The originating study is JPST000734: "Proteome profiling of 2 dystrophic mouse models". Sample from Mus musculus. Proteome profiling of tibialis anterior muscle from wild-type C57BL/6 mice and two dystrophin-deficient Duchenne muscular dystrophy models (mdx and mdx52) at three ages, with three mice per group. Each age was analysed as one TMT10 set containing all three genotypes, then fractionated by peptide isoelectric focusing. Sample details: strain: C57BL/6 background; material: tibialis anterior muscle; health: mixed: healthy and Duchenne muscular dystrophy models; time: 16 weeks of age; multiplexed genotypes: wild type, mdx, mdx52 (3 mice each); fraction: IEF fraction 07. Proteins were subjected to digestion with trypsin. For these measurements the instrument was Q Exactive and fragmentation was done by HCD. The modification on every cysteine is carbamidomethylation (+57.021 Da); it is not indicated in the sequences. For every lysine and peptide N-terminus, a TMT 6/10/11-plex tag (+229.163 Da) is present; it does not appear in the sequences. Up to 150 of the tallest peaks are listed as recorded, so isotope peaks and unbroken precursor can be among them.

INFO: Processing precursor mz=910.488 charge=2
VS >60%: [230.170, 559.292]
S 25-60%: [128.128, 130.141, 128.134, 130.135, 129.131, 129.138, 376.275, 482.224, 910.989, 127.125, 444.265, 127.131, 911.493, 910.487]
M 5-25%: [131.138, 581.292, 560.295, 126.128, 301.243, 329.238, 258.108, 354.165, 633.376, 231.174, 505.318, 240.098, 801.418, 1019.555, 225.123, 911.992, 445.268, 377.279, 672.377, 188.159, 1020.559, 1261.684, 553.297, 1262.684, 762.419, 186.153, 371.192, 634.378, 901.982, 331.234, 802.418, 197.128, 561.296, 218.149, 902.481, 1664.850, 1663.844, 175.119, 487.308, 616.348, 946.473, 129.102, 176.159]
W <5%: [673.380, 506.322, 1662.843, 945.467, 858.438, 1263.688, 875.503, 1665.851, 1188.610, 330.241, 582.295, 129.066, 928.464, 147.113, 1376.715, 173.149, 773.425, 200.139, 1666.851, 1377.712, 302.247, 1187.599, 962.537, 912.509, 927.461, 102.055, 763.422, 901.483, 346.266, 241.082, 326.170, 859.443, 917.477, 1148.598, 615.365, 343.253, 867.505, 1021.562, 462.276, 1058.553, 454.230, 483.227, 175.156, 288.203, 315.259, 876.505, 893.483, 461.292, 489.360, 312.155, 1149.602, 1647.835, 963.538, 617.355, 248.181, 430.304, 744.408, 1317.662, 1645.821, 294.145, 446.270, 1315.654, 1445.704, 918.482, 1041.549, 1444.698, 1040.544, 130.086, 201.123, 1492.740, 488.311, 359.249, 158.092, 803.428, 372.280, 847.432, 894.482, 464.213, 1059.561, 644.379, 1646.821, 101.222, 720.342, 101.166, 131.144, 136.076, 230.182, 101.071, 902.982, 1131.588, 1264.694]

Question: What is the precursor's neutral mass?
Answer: 1818.961 Da, found by subtracting 1.00728 from the m/z and multiplying the difference by 2.

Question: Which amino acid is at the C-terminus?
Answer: K, that is, lysine.

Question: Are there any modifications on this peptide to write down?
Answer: Modifications to report: none.

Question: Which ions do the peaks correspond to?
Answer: 101.07 immonium Q; 102.06 immonium E; 126.13 reporter ion; 127.13 reporter ion; 127.13 reporter ion; 128.13 reporter ion; 128.13 reporter ion; 129.13 reporter ion; 129.14 reporter ion; 130.14 reporter ion; 130.14 reporter ion; 131.14 reporter ion; 131.14 reporter ion; 201.12 internal SL; 230.17 intact tag; 231.17 intact tag isotope; 240.10 internal EQ-H2O; 258.11 internal EQ; 301.24 a1; 302.25 a1 isotope; 329.24 b1; 330.24 b1 isotope; 359.25 y1-NH3; 371.19 internal LEQ; 376.28 y1; 377.28 y1 isotope; 444.27 b2; 445.27 b2 isotope; 446.27 b2 2nd isotope; 487.31 y2-H2O; 488.31 y2-H2O isotope; 505.32 y2; 506.32 y2 isotope; 559.29 b3; 560.30 b3 isotope; 561.30 b3 2nd isotope; 615.37 y3-H2O; 616.35 y3-NH3; 617.36 y3-NH3 isotope; 633.38 y3; 634.38 y3 isotope; 644.38 a4; 672.38 b4; 673.38 b4 isotope; 744.41 y4-H2O; 762.42 y4; 763.42 y4 isotope; 773.43 a5; 801.42 b5; 802.42 b5 isotope; 803.43 b5 2nd isotope; 858.44 b6; 859.44 b6 isotope; 875.50 y5; 876.51 y5 isotope; 901.48 precursor-H2O^2+; 901.98 precursor-NH3^2+; 902.48 precursor-NH3^2+ isotope; 902.98 precursor-NH3^2+ 2nd isotope; 910.49 precursor^2+; 910.99 precursor^2+ isotope; 911.49 precursor^2+ 2nd isotope; 911.99 precursor^2+ 3rd isotope; 917.48 a7; 918.48 a7 isotope; 927.46 b7-H2O; 928.46 b7-H2O isotope; 945.47 b7; 946.47 b7 isotope; 962.54 y6; 963.54 y6 isotope; 1019.56 y7; 1020.56 y7 isotope; 1021.56 y7 2nd isotope; 1040.54 b8-H2O; 1041.55 b8-H2O isotope; 1058.55 b8; 1059.56 b8 isotope; 1148.60 y8; 1149.60 y8 isotope; 1187.60 b9; 1188.61 b9 isotope; 1261.68 y9; 1262.68 y9 isotope; 1263.69 y9 2nd isotope; 1264.69 y9 3rd isotope; 1315.65 b10; 1376.72 y10; 1377.71 y10 isotope; 1444.70 b11; 1445.70 b11 isotope

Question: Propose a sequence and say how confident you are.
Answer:
1) VDDLEGSLEQEK	very high

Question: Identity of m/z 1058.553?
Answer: Ion: b8. m/z: 1058.553. Corresponds to the first 8 residues (VDDLEGSL), charge 1+.

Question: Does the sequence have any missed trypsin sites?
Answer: No site was missed.

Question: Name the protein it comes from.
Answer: Myosin-2 (Myh2, G3UW82), residues 1038 to 1049 (not unique: other genes encoding it, 5).

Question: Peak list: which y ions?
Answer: y1, y2, y3, y4, y5, y6, y7, y8, y9 and y10.